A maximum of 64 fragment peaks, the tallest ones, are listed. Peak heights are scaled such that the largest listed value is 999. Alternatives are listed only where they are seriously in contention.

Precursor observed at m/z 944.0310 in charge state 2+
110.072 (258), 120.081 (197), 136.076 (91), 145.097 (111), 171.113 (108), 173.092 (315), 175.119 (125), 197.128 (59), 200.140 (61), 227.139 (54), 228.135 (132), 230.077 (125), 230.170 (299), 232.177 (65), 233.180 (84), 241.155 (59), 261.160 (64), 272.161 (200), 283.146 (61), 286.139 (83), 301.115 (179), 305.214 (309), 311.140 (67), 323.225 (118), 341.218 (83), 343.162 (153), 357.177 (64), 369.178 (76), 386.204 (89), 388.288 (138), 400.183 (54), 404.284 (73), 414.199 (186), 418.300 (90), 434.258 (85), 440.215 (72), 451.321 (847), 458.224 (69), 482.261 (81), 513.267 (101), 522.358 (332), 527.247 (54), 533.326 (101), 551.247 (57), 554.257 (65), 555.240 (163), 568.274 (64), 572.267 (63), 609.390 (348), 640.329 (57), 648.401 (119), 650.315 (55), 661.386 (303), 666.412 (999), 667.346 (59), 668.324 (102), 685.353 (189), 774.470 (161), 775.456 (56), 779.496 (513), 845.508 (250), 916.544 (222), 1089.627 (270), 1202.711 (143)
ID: TAVADNLLFYLGSAK[TMTpro]
Confidence in the match: 99%
PTMs: a TMTpro tag on K15
Calculated monoisotopic mass: 1886.0474 Da
Share of listed intensity explained: 68%
Cleavages seen: 11 of 14
From protein: Laminin subunit alpha-2 (LAMA2, P24043)
Position in protein: 2176-2190
Protein's organism: Homo sapiens
Residues the ladder does not order: T1-A2, A4-D5, F9-Y10
Matched peaks:
F immonium 120.081
Y immonium 136.076
a(2) 145.097
internal-AV 171.113
b(2) 173.092
internal-NL-CO 200.140
internal-NL 228.135
internal-DN 230.077
internal-LF 261.160
b(3) 272.161
internal-FY-CO 283.146
internal-VAD 286.139
internal-ADN 301.115
intact tag 305.214
internal-FY 311.140
internal-NLL 341.218
internal-DNL 343.162
internal-AVAD 357.177
internal-VADN 400.183
internal-ADNL 414.199
b(5)-H2O 440.215
y(1) 451.321
b(5) 458.224
y(2) 522.358
b(6)-H2O 554.257
b(6)-NH3 555.240
b(6) 572.267
y(3) 609.390
y(4)-H2O 648.401
y(4) 666.412
b(7)-H2O 667.346
b(7)-NH3 668.324
b(7) 685.353
y(5) 779.496
y(7) 1089.627
y(8) 1202.711

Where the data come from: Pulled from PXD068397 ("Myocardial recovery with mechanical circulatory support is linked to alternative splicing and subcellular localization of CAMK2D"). This one is from Homo sapiens. Digest: trypsin. Acquisition was done on Q Exactive HF-X. Multiply charged fragments may be listed at their singly charged m/z, since the data were charge-deconvoluted.